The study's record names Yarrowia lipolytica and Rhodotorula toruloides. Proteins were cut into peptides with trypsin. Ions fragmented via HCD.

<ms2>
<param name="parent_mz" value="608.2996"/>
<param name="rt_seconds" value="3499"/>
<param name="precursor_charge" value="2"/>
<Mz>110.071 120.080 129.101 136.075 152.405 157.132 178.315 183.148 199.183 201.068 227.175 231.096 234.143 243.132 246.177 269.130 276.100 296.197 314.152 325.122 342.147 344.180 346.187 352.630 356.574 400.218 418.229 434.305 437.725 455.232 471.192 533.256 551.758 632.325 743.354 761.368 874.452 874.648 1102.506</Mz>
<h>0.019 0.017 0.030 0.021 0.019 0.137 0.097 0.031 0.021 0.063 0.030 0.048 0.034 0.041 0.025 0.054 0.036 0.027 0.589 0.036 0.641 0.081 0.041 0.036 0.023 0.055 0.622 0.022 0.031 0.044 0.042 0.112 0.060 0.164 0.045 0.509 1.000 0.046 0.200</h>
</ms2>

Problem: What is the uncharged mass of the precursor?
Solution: The neutral mass is 1214.585 Da, from (m/z − 1.00728) × 2.

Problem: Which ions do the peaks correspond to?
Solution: 874.452 = y8; 342.147 = b2; 418.229 = y4; 314.152 = a2; 761.368 = y7; 1102.506 = y9; 632.325 = y6; 533.256 = y5; 551.758 = y9++; 400.218 = y4-H2O; 743.354 = y7-H2O; 455.232 = b3; 471.192 = int C(+125.05)IE; 243.132 = int IE; 234.143 = y2; 437.725 = y8++; 129.101 = y1-H2O

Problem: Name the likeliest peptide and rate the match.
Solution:
* LC(+125.05)IEVDPSSK (confidence 0.99)

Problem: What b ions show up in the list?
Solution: b2 and b3.